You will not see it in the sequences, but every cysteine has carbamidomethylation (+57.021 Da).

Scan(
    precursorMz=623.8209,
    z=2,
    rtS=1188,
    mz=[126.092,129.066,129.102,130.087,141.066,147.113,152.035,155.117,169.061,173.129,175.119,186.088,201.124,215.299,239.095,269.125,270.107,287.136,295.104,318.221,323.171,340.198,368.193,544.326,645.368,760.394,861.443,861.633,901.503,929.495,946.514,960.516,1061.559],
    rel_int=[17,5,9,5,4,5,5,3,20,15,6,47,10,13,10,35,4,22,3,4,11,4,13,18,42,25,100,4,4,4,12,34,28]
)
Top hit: GQTVTDTGAQIR (prob. 0.99)
Calculated mass: 1245.6313 Da; Explained intensity: 79%; Cleavages seen: 7 of 11; Precursor neutral mass: 1245.627 Da; Stretches of unproven order: G1-Q2, G8-I11
Peak assignments: {"internal GA": 129.066, "b2-NH3": 169.061, "internal TV-CO": 173.129, "y1": 175.119, "b2": 186.088, "internal TV": 201.124, "b3-H2O": 269.125, "b3-NH3": 270.107, "b3": 287.136, "b4-H2O": 368.193, "y5": 544.326, "y6": 645.368, "y7": 760.394, "y8": 861.443, "y9": 960.516, "y10": 1061.559}

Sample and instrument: Biofilms were scraped from the walls of a nuclear facility storage pool at four locations. Each sample was analysed once by metaproteomics to identify taxa and compare the functions of the two main genera. Sample conditions: organism: biofilm bacterial community (Sphingomonas, Caulobacter, Acidovorax); material: biofilm scraped from pool wall; setting: storage pool for radioactive materials in a nuclear facility. Protein cleavage by trypsin. Instrument = Q Exactive HF.